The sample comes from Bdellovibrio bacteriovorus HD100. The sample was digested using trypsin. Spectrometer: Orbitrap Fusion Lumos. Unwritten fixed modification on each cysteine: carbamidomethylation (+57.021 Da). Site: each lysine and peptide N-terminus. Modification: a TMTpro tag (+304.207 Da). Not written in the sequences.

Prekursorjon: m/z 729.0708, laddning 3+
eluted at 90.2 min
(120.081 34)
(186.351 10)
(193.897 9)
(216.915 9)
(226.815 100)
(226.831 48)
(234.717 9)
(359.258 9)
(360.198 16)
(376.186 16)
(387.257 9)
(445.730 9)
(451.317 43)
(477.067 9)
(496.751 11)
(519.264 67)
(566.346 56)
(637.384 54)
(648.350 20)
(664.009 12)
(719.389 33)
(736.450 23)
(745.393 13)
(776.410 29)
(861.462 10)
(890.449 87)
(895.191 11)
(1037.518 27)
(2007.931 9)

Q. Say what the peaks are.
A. 120.081 is F immonium, 376.186 is internal FLD, 451.317 is y1, 566.346 is y2, 637.384 is y3, 648.350 is b3, 719.389 is b4, 736.450 is y4, 776.410 is b5, 890.449 is b6, 1037.518 is b7

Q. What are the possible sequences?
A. VEDAGNFLDALVADK [99%]

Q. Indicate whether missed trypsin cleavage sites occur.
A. No.

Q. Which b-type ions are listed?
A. b3, b4, b5, b6 and b7.

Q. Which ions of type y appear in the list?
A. y1, y2, y3 and y4.